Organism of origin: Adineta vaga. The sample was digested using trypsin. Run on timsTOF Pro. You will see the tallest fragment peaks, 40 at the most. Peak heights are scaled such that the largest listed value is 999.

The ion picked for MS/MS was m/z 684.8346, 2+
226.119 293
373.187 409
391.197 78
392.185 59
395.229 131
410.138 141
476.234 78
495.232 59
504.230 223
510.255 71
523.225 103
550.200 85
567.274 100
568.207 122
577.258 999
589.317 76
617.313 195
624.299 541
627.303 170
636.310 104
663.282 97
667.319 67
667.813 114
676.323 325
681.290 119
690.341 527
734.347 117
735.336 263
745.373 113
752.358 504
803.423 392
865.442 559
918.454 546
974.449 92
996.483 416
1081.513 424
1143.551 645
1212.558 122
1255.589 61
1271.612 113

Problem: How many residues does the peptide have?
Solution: 12 amino acid residues.

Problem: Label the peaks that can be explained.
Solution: 395.229 y3; 510.255 y4; 567.274 y5; 624.299 y6; 752.358 y7; 865.442 y8; 996.483 y9; 1143.551 y10; 1271.612 y11; 636.310 y11++; 226.119 b2; 373.187 b3; 504.230 b4; 617.313 b5; 745.373 b6; 974.449 b9; 734.347 y7-H2O; 735.336 y7-NH3; 627.303 y11-H2O++; 476.234 a4; 589.317 a5; 676.323 precursor-NH3++

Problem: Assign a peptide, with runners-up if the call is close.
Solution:
1. PQFMLQGGDFTK - 99%

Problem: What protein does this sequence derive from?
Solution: Peptidyl-prolyl cis-trans isomerase (EDS130_LOCUS31718, A0A815F735, Adineta ricciae), residues 58 to 69 (other genes whose proteins hold it: 2).

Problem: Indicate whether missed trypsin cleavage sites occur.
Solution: Zero missed sites.